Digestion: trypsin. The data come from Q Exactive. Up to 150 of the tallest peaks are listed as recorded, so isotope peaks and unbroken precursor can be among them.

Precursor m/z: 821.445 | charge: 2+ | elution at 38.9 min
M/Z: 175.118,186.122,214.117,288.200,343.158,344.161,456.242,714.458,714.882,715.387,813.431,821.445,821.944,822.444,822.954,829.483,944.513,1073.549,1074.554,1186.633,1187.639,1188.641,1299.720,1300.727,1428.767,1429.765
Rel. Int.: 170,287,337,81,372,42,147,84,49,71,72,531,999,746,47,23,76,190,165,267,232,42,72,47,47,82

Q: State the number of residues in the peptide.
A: Its length is 14 residues.

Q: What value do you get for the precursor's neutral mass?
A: (m/z − 1.00728) × 2 = 1640.875 Da.

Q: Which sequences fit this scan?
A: NVEIIEDDKQGIIR 99%

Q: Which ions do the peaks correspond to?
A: 175.12 [y1]; 186.12 [a2]; 214.12 [b2]; 288.20 [y2]; 343.16 [b3]; 344.16 [b3+i]; 456.24 [b4]; 714.46 [y6]; 714.88 [y12^2]; 715.39 [y12^2+i]; 829.48 [y7]; 944.51 [y8]; 1073.55 [y9]; 1074.55 [y9+i]; 1186.63 [y10]; 1187.64 [y10+i]; 1188.64 [y10+2i]; 1299.72 [y11]; 1300.73 [y11+i]; 1428.77 [y12]

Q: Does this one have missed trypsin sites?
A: Cleavage did not occur after K9; the total is 1.